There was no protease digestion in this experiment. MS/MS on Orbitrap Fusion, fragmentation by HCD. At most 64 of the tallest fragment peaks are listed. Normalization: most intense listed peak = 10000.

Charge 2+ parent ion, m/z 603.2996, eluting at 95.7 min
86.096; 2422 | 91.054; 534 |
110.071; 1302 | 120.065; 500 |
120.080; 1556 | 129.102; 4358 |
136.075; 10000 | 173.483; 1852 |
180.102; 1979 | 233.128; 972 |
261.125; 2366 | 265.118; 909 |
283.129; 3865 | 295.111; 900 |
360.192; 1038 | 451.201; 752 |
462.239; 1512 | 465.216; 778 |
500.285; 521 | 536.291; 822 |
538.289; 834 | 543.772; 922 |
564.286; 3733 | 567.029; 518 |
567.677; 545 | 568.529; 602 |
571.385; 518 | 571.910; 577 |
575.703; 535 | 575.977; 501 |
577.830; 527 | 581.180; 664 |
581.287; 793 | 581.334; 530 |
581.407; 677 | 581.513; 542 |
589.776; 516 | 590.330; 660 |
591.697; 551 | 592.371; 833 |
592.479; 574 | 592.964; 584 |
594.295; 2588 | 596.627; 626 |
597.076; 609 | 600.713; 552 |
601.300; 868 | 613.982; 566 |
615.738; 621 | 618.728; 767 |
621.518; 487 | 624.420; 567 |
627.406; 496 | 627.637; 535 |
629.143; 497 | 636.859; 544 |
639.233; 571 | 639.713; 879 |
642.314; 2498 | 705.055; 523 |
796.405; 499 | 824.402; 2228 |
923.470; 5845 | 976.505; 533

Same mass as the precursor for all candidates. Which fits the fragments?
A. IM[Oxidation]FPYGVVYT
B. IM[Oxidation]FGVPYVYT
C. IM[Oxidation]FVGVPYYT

B, that is, IM[Oxidation]FGVPYVYT. Matched ions (b and y): 6 for A, 8 for B and 6 for C.

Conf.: 99%
Assignments: Y immonium = 136.075, b8 = 923.470, y2 = 283.129, b5 = 564.286, precursor-H2O(2+) = 594.295, y5 = 642.314, L/I immonium = 86.096, b2 = 261.125, b7 = 824.402, F immonium = 120.080, internal VPY = 360.192, y2-H2O = 265.118, internal M[Oxidation]F = 295.111, a5 = 536.291, b4 = 465.216, internal M[Oxidation]FGV = 451.201, b5-CH4SO = 500.285, y1 = 120.065, a7 = 796.405